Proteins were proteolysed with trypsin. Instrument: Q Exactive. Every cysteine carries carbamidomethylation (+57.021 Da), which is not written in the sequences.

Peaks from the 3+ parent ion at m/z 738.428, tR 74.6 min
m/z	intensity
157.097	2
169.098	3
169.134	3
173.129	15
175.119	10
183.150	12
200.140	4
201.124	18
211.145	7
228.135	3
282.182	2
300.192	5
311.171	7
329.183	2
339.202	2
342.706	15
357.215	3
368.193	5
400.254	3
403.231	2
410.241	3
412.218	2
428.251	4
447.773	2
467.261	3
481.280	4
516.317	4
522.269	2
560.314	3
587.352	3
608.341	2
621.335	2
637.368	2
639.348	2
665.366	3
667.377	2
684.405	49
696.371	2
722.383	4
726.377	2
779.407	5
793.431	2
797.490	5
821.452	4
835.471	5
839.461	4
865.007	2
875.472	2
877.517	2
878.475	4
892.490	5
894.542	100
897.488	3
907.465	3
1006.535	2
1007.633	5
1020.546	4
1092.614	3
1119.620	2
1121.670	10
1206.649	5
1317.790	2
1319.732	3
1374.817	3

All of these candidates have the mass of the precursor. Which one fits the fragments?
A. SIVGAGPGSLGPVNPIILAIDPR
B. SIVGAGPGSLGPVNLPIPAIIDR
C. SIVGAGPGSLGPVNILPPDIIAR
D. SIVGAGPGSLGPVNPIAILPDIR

(B)

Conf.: near certain
Peak assignments: {"y8": 894.542, "y6": 684.405, "b2": 201.124, "y6++": 342.706, "a2": 173.129, "int LP-CO": 183.150, "y1": 175.119, "y10": 1121.670, "int LP": 211.145, "int PVN": 311.171, "y9": 1007.633, "y7": 797.490, "b14": 1206.649, "int GPVN": 368.193, "b3": 300.192, "b11-H2O": 878.475, "b5": 428.251, "y4": 516.317, "b10-H2O": 821.452, "b10": 839.461, "int NL-CO": 200.140, "b6-H2O": 467.261, "y13": 1374.817, "b5-H2O": 410.241, "b15": 1319.732, "y5": 587.352, "int NL": 228.135, "a5": 400.254, "b13": 1092.614, "b4": 357.215, "int PA": 169.098, "y3": 403.231, "b9": 726.377, "b3-H2O": 282.182, "b4-H2O": 339.202, "y12": 1317.790, "b8": 639.348, "y8++": 447.773, "int PGSLG": 412.218, "y8-NH3": 877.517, "b8-H2O": 621.335, "y17++": 865.007, "y6-NH3": 667.377, "int VG": 157.097}